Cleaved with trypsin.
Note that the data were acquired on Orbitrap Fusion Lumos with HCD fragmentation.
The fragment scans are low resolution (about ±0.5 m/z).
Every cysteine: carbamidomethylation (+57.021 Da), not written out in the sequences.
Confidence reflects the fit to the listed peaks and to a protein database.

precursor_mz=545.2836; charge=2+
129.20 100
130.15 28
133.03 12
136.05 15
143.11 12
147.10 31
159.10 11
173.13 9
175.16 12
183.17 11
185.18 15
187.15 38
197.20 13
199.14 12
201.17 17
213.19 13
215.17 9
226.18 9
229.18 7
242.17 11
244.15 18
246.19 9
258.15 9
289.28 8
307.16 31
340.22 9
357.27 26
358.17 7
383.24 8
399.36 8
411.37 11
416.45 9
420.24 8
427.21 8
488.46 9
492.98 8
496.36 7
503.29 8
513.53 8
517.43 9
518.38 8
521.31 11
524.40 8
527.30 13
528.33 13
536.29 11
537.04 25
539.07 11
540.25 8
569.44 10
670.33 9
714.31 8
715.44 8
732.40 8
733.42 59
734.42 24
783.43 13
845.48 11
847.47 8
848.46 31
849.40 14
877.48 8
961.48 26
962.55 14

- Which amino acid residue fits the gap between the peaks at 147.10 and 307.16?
  Observed 160.06, residue mass 160.03, matched to cysteine (C) with carbamidomethylation.

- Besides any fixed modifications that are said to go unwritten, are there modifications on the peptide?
  No, nothing to report.

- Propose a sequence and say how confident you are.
  KLDPDTICK (confidence 0.99)

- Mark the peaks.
  129.20,y1-H2O+
733.42,y6+
147.10,y1+
848.46,y7+
307.16,y2+
961.48,y8+
357.27,b3+
734.42,y6+ iso1
849.40,y7+ iso1
962.55,y8+ iso1
783.43,b7+
242.17,b2+
521.31,y4+
536.29,precursor-H2O++
569.44,b5+
670.33,b6+
340.22,b3-NH3+
715.44,y6-H2O+
420.24,y3+
503.29,y4-H2O+
358.17,b3+ iso1

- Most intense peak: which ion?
  What appears at m/z 129.20 is y1-H2O+, namely the last residue (K), charge 1+ after loss of water.

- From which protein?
  Pulmonary surfactant-associated protein B (A0A913WTI0), residues 205 to 213.